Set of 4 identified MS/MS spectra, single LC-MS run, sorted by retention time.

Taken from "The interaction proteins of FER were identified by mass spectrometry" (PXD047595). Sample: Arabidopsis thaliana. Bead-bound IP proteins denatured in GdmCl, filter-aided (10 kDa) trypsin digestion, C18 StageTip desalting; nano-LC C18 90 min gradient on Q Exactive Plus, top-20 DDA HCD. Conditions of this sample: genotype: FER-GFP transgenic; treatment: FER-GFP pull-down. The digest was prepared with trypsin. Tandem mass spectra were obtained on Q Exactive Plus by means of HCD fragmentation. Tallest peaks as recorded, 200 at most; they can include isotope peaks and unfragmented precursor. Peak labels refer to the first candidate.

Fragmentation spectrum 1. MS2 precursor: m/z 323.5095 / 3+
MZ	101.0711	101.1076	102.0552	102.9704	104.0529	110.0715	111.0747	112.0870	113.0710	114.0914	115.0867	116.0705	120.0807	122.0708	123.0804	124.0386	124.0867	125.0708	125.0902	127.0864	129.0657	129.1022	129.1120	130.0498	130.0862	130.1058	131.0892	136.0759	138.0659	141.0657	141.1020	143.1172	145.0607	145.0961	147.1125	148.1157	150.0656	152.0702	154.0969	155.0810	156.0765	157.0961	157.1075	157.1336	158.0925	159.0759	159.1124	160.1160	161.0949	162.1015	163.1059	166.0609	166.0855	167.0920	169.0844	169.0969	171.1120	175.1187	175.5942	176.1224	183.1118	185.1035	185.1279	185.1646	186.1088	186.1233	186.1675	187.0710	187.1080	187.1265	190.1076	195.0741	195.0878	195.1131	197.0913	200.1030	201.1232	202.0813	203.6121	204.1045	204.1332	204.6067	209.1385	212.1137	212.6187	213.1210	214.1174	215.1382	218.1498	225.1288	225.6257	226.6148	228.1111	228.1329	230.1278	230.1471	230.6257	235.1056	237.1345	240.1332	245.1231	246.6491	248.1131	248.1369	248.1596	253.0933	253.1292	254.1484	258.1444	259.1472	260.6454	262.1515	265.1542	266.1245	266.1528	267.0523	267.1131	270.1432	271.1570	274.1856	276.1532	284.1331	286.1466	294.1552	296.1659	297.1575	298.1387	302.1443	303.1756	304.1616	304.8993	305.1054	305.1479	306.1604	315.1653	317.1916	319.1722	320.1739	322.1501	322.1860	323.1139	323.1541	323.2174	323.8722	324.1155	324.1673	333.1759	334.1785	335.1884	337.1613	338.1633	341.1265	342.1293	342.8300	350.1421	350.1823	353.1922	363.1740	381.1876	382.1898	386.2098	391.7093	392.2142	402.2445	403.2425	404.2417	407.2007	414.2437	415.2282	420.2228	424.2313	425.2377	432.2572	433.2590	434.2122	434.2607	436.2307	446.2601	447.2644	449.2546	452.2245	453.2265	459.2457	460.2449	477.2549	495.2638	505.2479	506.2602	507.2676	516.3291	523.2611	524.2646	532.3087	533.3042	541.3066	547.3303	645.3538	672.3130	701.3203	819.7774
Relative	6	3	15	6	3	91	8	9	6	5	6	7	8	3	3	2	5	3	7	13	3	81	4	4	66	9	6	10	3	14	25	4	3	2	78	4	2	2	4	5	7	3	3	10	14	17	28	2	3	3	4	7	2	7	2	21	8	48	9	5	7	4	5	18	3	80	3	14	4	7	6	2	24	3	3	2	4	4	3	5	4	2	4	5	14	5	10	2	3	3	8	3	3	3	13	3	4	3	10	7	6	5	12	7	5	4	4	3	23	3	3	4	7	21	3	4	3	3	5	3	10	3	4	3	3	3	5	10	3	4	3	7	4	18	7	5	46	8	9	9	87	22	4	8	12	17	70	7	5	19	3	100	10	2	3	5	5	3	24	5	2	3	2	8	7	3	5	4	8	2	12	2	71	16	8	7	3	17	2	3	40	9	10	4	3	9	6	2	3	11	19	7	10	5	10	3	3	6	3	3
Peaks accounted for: [(147.1125, "y1 +K"), (276.1532, "y2 +E"), (333.1759, "y3 +G"), (167.0920, "y3++"), (446.2601, "y4 +L"), (645.3538, "y7 +GAA"), (391.7093, "y8++ +H"), (187.1080, "b2 +SV"), (381.1876, "b4 +HG"), (452.2245, "b5 +A"), (226.6148, "b5++"), (523.2611, "b6 +A"), (129.1022, "y1-H2O"), (130.0862, "y1-NH3"), (258.1444, "y2-H2O"), (315.1653, "y3-H2O"), (169.0969, "b2-H2O"), (363.1740, "b4-H2O"), (434.2122, "b5-H2O"), (505.2479, "b6-H2O"), (253.1292, "b6-H2O++"), (159.1124, "a2"), (353.1922, "a4"), (424.2313, "a5"), (495.2638, "a6"), (200.1030, "internal GAA"), (266.1245, "internal HGA"), (294.1552, "internal VHG"), (337.1613, "internal HGAA"), (101.1076, "Imm-K"), (102.0552, "Imm-E"), (110.0715, "Imm-H"), (111.0747, "Imm-H isotope"), (131.0892, "y1-NH3 isotope"), (148.1157, "y1 isotope"), (160.1160, "a2 isotope"), (259.1472, "y2-H2O isotope"), (334.1785, "y3 isotope"), (338.1633, "internal HGAA isotope"), (382.1898, "b4 isotope"), (392.2142, "y8++ isotope"), (425.2377, "a5 isotope"), (447.2644, "y4 isotope"), (453.2265, "b5 isotope"), (524.2646, "b6 isotope")]
Putative IDs:
- SVHGAALGEK [99%]
Mods: none; Precursor mass error: -2.1 ppm; Observed mass: 967.507 Da; Specificity: one end was not made by the enzyme

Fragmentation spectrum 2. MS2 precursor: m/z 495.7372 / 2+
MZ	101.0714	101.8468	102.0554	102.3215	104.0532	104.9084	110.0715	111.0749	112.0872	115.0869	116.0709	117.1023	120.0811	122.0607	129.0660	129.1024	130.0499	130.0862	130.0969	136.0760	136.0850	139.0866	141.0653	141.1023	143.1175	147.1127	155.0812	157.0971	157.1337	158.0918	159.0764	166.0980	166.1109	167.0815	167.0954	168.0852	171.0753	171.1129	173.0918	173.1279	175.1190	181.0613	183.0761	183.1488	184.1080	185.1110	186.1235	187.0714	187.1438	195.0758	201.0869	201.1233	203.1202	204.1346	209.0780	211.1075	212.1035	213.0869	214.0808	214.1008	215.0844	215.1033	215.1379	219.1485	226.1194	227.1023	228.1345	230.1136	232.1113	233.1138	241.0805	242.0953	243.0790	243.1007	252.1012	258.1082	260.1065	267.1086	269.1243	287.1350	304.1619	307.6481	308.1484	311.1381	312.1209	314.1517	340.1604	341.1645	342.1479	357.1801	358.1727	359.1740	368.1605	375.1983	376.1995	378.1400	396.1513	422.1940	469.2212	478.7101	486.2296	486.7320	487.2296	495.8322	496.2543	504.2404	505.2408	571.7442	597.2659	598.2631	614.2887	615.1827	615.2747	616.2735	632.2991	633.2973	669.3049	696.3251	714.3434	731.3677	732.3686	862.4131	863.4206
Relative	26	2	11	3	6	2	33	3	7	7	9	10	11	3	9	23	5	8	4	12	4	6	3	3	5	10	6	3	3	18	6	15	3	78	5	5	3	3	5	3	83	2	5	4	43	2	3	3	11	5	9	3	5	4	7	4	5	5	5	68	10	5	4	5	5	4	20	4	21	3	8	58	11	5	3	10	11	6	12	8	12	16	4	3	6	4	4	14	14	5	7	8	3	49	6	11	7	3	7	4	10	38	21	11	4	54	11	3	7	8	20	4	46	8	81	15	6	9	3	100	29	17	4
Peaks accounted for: [(175.1190, "y1 +R"), (304.1619, "y2 +E"), (375.1983, "y3 +A"), (504.2404, "y4 +E"), (632.2991, "y5 +Q"), (731.3677, "y6 +V"), (862.4131, "y7 +M"), (260.1065, "b2 +QM"), (359.1740, "b3 +V"), (158.0918, "y1-NH3"), (287.1350, "y2-NH3"), (358.1727, "y3-NH3"), (486.2296, "y4-H2O"), (614.2887, "y5-H2O"), (615.2747, "y5-NH3"), (307.6481, "y5-H2O++"), (714.3434, "y6-NH3"), (357.1801, "y6-H2O++"), (242.0953, "b2-H2O"), (243.0790, "b2-NH3"), (341.1645, "b3-H2O"), (342.1479, "b3-NH3"), (469.2212, "b4-H2O"), (598.2631, "b5-H2O"), (669.3049, "b6-H2O"), (101.0714, "a1"), (232.1113, "a2"), (486.7320, "precursor-H2O++"), (173.0918, "internal EA-CO"), (183.0761, "internal EA-H2O"), (201.0869, "internal EA"), (228.1345, "internal VQ"), (230.1136, "internal QE-CO"), (258.1082, "internal QE"), (102.0554, "Imm-E"), (104.0532, "Imm-M"), (112.0872, "Imm-R-NH3"), (233.1138, "a2 isotope"), (243.1007, "b2-H2O isotope"), (308.1484, "y5-H2O++ isotope"), (376.1995, "y3 isotope"), (487.2296, "precursor-H2O++ isotope"), (505.2408, "y4 isotope"), (616.2735, "y5-NH3 isotope"), (633.2973, "y5 isotope"), (732.3686, "y6 isotope"), (863.4206, "y7 isotope")]
Putative IDs:
- QMVQEAER [99%]
Mods: none; Precursor mass error: -0.2 ppm; Observed mass: 989.460 Da; Specificity: one end was not made by the enzyme

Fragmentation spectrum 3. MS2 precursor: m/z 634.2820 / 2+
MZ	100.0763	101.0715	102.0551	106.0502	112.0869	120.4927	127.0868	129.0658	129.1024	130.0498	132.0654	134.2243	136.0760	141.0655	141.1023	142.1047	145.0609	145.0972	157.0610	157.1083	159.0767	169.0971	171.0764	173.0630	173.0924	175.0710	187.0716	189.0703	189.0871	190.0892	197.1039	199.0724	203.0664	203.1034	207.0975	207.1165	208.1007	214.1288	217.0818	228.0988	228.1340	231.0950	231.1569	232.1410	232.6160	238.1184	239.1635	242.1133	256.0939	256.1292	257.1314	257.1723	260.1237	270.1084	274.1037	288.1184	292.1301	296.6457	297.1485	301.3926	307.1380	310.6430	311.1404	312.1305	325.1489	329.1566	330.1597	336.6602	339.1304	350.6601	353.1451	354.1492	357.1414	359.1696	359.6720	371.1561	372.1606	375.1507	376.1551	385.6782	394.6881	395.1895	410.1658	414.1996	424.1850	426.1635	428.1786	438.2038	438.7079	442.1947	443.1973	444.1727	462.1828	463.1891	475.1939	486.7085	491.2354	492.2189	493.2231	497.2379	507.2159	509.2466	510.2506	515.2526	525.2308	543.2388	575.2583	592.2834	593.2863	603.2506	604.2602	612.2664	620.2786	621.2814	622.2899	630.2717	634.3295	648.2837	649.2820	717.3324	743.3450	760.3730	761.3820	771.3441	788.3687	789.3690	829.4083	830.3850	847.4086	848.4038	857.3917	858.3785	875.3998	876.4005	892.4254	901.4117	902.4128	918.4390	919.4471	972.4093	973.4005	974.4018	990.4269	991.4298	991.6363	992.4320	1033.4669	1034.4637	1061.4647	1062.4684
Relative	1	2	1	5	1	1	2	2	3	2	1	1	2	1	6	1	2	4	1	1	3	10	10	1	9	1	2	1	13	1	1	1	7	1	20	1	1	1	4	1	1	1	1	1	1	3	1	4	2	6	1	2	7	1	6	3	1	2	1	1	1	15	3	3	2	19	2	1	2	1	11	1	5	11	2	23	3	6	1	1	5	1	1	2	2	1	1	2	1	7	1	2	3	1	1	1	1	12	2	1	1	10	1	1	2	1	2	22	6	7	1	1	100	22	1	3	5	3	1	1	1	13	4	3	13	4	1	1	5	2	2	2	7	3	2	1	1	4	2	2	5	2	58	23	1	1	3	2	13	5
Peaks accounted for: [(106.0502, "y1 +S"), (207.0975, "y2 +T"), (648.2837, "y7"), (214.1288, "b2 +RG"), (329.1566, "b3 +D"), (492.2189, "b4 +Y"), (620.2786, "b5 +Q"), (717.3324, "b6 +P"), (359.1696, "b6++"), (788.3687, "b7 +A"), (394.6881, "b7++"), (875.3998, "b8 +S"), (438.2038, "b8++"), (990.4269, "b9 +D"), (1061.4647, "b10 +A"), (189.0871, "y2-H2O"), (260.1237, "y3-H2O"), (375.1507, "y4-H2O"), (462.1828, "y5-H2O"), (630.2717, "y7-H2O"), (197.1039, "b2-NH3"), (312.1305, "b3-NH3"), (475.1939, "b4-NH3"), (603.2506, "b5-NH3"), (350.6601, "b6-NH3++"), (771.3441, "b7-NH3"), (385.6782, "b7-H2O++"), (857.3917, "b8-H2O"), (858.3785, "b8-NH3"), (972.4093, "b9-H2O"), (973.4005, "b9-NH3"), (486.7085, "b9-H2O++"), (592.2834, "a5"), (760.3730, "a7"), (847.4086, "a8"), (1033.4669, "a10"), (141.0655, "internal AS-H2O"), (141.1023, "internal PA-CO"), (145.0972, "internal AT-CO"), (159.0767, "internal AS"), (169.0971, "internal PA"), (173.0924, "internal AT"), (175.0710, "internal SD-CO"), (187.0716, "internal DA"), (203.0664, "internal SD"), (238.1184, "internal PAS-H2O"), (256.0939, "internal ASD-H2O"), (256.1292, "internal PAS"), (270.1084, "internal DAT-H2O"), (274.1037, "internal ASD"), (288.1184, "internal DAT"), (292.1301, "internal YQ"), (371.1561, "internal PASD"), (442.1947, "internal PASDA"), (543.2388, "internal PASDAT"), (101.0715, "Imm-Q"), (112.0869, "Imm-R-NH3"), (136.0760, "Imm-Y"), (142.1047, "internal PA-CO isotope"), (190.0892, "y2-H2O isotope"), (208.1007, "y2 isotope"), (257.1314, "internal PAS isotope"), (330.1597, "b3 isotope"), (359.6720, "b6++ isotope"), (372.1606, "internal PASD isotope"), (376.1551, "y4-H2O isotope"), (395.1895, "b7++ isotope"), (438.7079, "b8++ isotope"), (443.1973, "internal PASDA isotope"), (463.1891, "y5-H2O isotope"), (493.2231, "b4 isotope"), (593.2863, "a5 isotope"), (621.2814, "b5 isotope"), (622.2899, "b5 2nd isotope"), (649.2820, "y7 isotope"), (761.3820, "a7 isotope"), (789.3690, "b7 isotope"), (876.4005, "b8 isotope"), (974.4018, "b9-NH3 isotope"), (991.4298, "b9 isotope"), (992.4320, "b9 2nd isotope"), (1034.4637, "a10 isotope"), (1062.4684, "b10 isotope")]
Putative IDs:
- RGDYQPASDATS [99%]
Mods: none; Precursor mass error: +1.4 ppm; Observed mass: 1266.549 Da; Specificity: one end was not made by the enzyme

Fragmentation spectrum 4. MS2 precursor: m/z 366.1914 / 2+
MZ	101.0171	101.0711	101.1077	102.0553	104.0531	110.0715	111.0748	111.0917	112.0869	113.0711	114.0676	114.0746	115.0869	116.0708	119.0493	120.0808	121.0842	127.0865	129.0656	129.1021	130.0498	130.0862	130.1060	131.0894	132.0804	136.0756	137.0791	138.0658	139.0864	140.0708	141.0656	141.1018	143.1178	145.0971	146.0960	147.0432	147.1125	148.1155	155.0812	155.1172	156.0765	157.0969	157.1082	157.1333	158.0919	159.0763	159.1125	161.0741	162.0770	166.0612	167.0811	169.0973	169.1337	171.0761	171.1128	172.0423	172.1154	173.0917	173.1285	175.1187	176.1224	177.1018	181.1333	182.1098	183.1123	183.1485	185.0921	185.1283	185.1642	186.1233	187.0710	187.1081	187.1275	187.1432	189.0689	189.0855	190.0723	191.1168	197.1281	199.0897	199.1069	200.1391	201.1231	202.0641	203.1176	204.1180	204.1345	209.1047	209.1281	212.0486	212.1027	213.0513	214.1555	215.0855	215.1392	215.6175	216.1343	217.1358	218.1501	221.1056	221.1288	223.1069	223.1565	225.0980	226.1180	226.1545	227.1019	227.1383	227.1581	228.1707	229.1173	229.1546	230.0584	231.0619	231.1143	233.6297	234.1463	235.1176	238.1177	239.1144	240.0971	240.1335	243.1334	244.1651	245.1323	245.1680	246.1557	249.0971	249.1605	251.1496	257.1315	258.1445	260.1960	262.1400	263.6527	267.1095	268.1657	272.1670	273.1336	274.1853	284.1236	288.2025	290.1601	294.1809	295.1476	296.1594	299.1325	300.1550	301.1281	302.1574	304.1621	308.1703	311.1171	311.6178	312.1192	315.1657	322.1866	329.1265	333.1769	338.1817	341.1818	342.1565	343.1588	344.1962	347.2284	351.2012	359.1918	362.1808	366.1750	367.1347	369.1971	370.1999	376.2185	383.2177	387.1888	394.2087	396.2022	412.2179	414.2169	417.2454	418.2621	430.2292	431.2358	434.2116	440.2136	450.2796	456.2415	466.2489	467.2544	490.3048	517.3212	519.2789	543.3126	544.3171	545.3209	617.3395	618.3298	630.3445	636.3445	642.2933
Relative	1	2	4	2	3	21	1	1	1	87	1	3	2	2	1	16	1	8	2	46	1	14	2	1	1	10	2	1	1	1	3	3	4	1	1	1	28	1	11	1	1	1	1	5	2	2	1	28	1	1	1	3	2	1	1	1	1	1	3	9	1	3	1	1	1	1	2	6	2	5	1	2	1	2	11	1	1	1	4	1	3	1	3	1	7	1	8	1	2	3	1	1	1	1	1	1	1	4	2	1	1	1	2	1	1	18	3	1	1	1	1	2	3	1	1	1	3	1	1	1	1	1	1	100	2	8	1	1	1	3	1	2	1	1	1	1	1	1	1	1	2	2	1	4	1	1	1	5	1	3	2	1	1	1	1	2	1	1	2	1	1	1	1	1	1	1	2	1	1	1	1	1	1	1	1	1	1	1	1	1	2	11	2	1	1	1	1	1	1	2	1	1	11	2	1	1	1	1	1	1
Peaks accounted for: [(147.1125, "y1 +K"), (244.1651, "y2 +P"), (359.1918, "y3 +D"), (430.2292, "y4 +A"), (215.6175, "y4++"), (543.3126, "y5 +L"), (189.0689, "b2 +GM"), (129.1021, "y1-H2O"), (130.0862, "y1-NH3"), (226.1545, "y2-H2O"), (227.1383, "y2-NH3"), (341.1818, "y3-H2O"), (412.2179, "y4-H2O"), (161.0741, "a2"), (284.1236, "internal ADP"), (300.1550, "internal LAD"), (101.1077, "Imm-K"), (104.0531, "Imm-M"), (130.1060, "y1-H2O isotope"), (131.0894, "y1-NH3 isotope"), (148.1155, "y1 isotope"), (162.0770, "a2 isotope"), (190.0723, "b2 isotope"), (227.1581, "y2-H2O isotope"), (245.1680, "y2 isotope"), (431.2358, "y4 isotope"), (544.3171, "y5 isotope"), (545.3209, "y5 2nd isotope")]
Putative IDs:
- GMLADPK [98%]
Mods: none; Precursor mass error: -0.2 ppm; Observed mass: 730.368 Da; Specificity: one end was not made by the enzyme